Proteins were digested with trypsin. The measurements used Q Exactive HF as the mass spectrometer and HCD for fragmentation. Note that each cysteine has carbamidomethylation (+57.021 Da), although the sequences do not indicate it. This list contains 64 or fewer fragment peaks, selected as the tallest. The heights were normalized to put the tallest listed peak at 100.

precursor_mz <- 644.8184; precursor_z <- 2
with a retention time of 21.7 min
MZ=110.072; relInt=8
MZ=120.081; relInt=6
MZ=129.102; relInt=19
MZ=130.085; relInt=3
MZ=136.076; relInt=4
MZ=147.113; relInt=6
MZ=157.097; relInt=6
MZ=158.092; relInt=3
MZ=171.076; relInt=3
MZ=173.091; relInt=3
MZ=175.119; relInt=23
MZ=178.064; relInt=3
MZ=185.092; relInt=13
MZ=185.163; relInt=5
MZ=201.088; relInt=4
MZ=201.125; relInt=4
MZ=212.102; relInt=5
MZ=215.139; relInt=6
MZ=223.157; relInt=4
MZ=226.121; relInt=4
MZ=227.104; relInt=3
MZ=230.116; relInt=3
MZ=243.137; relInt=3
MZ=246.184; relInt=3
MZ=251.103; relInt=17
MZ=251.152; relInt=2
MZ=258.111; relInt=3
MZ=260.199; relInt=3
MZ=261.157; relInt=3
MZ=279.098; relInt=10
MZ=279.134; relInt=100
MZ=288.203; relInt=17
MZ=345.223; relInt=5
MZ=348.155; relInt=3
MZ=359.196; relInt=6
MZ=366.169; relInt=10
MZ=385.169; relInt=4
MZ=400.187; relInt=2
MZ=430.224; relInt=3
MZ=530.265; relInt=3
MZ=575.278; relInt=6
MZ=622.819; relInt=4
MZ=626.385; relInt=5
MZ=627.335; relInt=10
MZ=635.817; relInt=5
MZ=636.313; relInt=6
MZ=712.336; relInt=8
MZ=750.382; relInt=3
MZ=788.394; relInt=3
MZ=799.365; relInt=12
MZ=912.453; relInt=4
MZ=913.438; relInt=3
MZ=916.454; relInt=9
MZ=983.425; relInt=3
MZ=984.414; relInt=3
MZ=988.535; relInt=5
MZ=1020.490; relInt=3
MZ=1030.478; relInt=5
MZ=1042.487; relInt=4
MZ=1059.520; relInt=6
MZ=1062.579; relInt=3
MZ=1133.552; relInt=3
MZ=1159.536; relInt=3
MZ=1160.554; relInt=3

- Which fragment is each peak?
  y1 +R at 175.119; y2 +L at 288.203; y5 +GDD at 575.278; y6 +H at 712.336; y7 +S at 799.365; y7++ at 400.187; y8 +L at 912.453; y9 +F at 1059.520; y9++ at 530.265; b2 +QT at 230.116; y1-NH3 at 158.092; y5-H2O++ at 279.134; y6-NH3++ at 348.155; y9-NH3 at 1042.487; b2-H2O at 212.102; b9-H2O at 983.425; b9-NH3 at 984.414; p-H2O++ at 635.817; internal-LS at 201.125; Imm-H at 110.072; Imm-F at 120.081; p-H2O++ M+1 at 636.313

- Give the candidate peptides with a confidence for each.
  {"QTFLSHGDDLR": "99%"}

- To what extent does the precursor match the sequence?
  Error +1.2 ppm vs. calculated m/z 644.8177.

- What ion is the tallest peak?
  m/z 279.134 is labelled y5-H2O++, which refers to the last 5 residues (GDDLR), charge 2+ after loss of water.

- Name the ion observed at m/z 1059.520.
  The peak at m/z 1059.520 is the ion y9, which here means the last 9 residues (FLSHGDDLR), charge 1+.